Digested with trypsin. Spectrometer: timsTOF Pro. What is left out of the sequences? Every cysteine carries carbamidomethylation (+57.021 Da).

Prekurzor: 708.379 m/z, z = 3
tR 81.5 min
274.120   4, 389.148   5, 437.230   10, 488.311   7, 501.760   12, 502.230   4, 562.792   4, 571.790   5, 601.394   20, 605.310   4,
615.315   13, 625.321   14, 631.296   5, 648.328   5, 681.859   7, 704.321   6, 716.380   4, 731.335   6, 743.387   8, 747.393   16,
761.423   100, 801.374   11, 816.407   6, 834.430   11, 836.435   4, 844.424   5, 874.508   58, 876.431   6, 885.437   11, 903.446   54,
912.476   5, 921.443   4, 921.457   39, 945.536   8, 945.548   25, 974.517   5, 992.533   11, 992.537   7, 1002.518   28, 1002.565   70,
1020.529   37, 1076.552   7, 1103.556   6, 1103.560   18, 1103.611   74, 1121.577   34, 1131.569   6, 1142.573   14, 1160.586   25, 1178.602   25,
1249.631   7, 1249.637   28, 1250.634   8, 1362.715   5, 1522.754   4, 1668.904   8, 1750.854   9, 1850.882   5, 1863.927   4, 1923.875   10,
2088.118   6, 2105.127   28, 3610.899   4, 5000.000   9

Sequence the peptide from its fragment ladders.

The precursor at m/z 708.379, charge 3+, has a neutral mass of 2122.115 Da.

y ions in order from the C-terminus, measured from water plus a proton (19.018):
y? 488.311: +469.293 = residues not identified by this step
y? 601.394: +113.083 = L/I
y? 761.423: +160.029 = C(+57.02)
y? 874.508: +113.085 = L/I
y? 945.548: +71.040 = A
y? 1002.565: +57.017 = G
y? 1103.611: +101.046 = T
What is left from the last y ion to MH+: 1019.51 = residues not identified by this step

From a start of one proton (1.007), the b ions read from the N-terminal end:
b? 437.230: +436.223 = residues not identified by this step
b? 648.328: +211.098 = a gap consistent with N + P
b? 747.393: +99.065 = V
b? 834.430: +87.037 = S
b? 921.457: +87.027 = S
b? 1020.529: +99.072 = V
b? 1121.577: +101.048 = T
b? 1178.602: +57.025 = G
b? 1249.631: +71.029 = A
b? 1362.715: +113.084 = L/I
b? 1522.754: +160.039 = C(+57.02)
b? 1750.854: +228.100 = a gap consistent with D + L/I, or E + V, or M + P, or N + N
b? 1863.927: +113.073 = L/I
Remainder from the last b ion to MH+ minus water: 241.18 = a gap consistent with K + L/I

From b 1750.854, y 488.311 and the neutral mass: 115.04 = D

Partial sequence: <gap 436.223><gap 211.098>VSSVTGALCLDL<gap 241.18>. Mass does not tell L from I, so L stands for either.

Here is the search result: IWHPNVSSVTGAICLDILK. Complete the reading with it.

436.223: IWH, 436.222 by calculation
211.098: PN, 211.096 by calculation
241.18: LK, 241.179 by calculation
The whole peptide comes to 2122.124 Da, against 2122.115 measured.

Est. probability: 0.99
Annotated peaks: 488.311 y(4); 601.394 y(5); 761.423 y(6); 874.508 y(7); 945.548 y(8); 1002.565 y(9); 1103.611 y(10); 912.476 y(17)(2+); 437.230 b(3); 648.328 b(5); 747.393 b(6); 834.430 b(7); 921.457 b(8); 1020.529 b(9); 1121.577 b(10); 1178.602 b(11); 1249.631 b(12); 625.321 b(12)(2+); 1362.715 b(13); 681.859 b(13)(2+); 1522.754 b(14); 1750.854 b(16); 1863.927 b(17); 1668.904 y(16)-18; 631.296 b(5)-17; 816.407 b(7)-18; 903.446 b(8)-18; 1002.518 b(9)-18; 501.760 b(9)-18(2+); 1103.560 b(10)-18; 1160.586 b(11)-18; 992.533 a(9); 274.120 internal-IC; 389.148 internal-CLD; 502.230 internal-ICLD; 1250.634 b(12) iso1